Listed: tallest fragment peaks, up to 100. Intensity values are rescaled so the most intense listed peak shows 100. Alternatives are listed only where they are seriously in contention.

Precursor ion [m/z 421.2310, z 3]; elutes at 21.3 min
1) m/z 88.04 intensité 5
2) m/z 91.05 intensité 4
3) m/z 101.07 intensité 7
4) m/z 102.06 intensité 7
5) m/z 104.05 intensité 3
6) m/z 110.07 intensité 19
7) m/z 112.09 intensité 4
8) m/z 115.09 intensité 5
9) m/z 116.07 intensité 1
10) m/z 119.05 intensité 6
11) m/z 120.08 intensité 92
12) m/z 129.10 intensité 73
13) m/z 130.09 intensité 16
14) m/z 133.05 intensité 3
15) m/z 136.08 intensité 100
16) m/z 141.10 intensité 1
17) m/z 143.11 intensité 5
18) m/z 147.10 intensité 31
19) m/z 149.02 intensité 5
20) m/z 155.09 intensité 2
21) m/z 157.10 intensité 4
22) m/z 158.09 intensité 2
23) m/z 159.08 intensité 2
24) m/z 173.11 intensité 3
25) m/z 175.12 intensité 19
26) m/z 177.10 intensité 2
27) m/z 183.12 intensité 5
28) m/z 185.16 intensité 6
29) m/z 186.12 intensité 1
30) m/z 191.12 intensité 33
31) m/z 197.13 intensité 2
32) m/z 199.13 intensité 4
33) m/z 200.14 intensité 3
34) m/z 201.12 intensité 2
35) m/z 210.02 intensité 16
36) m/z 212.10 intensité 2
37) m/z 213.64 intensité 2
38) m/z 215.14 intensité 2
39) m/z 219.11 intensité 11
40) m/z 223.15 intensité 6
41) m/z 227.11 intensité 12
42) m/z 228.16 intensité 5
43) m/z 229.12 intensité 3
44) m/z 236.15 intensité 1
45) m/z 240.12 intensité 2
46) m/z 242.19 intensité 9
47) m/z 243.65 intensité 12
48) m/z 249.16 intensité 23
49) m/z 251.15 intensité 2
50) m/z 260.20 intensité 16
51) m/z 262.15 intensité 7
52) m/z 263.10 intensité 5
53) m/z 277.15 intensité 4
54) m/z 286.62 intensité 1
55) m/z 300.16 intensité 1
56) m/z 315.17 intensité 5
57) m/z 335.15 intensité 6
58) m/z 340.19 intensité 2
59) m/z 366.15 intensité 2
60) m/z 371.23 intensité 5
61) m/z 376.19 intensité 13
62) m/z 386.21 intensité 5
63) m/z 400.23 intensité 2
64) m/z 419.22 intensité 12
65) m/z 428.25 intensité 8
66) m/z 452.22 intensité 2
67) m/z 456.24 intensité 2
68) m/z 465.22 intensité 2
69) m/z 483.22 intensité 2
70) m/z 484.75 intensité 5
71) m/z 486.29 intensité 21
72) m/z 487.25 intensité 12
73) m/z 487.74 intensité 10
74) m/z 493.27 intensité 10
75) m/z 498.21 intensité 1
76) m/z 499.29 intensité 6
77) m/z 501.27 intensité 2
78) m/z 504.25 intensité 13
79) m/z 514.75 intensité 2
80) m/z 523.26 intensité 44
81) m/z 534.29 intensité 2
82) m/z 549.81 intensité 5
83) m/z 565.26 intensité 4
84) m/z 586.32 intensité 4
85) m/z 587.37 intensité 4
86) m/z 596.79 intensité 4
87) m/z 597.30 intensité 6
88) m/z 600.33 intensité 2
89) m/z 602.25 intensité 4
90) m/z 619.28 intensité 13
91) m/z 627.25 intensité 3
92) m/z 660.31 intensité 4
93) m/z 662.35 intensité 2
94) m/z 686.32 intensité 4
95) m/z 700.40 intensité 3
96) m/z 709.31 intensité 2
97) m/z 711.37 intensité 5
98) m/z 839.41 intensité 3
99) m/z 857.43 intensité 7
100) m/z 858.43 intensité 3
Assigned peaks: y2 +IK 260.20, y4 +PE 486.29, y4^2+ 243.65, y5 +N 600.33, y7 +EQ 857.43, y8^2+ +K 493.27, y9^2+ +L 549.81, b2 +YL 277.15, b4 +KE 534.29, b5 +Q 662.35, y1-H2O 129.10, y1-NH3 130.09, y2-H2O 242.19, y3-H2O 371.23, y3-H2O^2+ 186.12, y6-NH3 711.37, y7-H2O 839.41, y8-NH3^2+ 484.75, a2 249.16, int PEI 340.19, immonium Q 101.07, immonium E 102.06, immonium Y 136.08
Proposed sequence: YLKEQNPEIK [confident]
Modified residues: none
Molecular formula: C57H92N14O18
Calculated monoisotopic mass: 1260.6714 Da
Mass error: -0.2 ppm
Explained intensity: 38%
Precursor neutral mass: 1260.671 Da

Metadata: The material is from Musa AAB Group. Conditions of this sample: material: fruit pulp; extract: phenol extraction, ammonium acetate precipitation, tryptic digest. Cleaved with trypsin. Recorded on Q Exactive.